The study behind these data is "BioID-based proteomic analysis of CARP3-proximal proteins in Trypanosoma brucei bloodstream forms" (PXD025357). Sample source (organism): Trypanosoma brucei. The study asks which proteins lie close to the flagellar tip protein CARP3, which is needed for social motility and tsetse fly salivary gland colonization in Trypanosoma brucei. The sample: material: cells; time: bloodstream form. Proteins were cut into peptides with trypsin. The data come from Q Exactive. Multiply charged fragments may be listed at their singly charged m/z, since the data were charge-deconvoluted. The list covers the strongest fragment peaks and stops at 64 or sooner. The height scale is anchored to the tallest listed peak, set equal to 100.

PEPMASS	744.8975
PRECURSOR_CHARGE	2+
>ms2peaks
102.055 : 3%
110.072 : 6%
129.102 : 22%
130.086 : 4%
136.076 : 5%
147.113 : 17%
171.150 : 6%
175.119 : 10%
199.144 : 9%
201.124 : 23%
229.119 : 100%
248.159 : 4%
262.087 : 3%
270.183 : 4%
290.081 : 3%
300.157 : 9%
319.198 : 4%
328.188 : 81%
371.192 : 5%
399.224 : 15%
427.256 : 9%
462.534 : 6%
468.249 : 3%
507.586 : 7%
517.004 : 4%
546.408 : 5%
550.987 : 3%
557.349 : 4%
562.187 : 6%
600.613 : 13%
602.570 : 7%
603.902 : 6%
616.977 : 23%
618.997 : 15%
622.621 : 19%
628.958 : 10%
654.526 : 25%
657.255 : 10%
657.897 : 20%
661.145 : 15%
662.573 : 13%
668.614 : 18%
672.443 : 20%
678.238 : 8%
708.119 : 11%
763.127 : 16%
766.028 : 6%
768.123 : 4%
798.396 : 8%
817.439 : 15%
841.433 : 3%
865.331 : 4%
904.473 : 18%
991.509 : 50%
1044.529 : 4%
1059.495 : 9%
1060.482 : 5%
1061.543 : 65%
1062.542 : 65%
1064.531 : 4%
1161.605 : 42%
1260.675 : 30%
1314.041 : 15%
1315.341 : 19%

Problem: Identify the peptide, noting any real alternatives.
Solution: VEVVASSASKPDATK
Confidence: 0.99
Other candidates: -

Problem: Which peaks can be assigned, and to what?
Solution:
* 102.055 = Imm-E
* 129.102 = y(1)-H2O
* 130.086 = y(1)-NH3
* 147.113 = y(1)
* 171.150 = int. VV-CO
* 199.144 = int. VV
* 201.124 = a(2)
* 229.119 = b(2)
* 248.159 = y(2)
* 270.183 = int. VVA
* 319.198 = y(3)
* 328.188 = b(3)
* 399.224 = int. EVVA
* 427.256 = b(4)
* 817.439 = y(8)
* 904.473 = y(9)
* 991.509 = y(10)
* 1044.529 = y(11)-H2O
* 1062.542 = y(11)
* 1161.605 = y(12)
* 1260.675 = y(13)

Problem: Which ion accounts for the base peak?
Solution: m/z 229.119 is b(2): the first 2 residues (VE), charge 1+.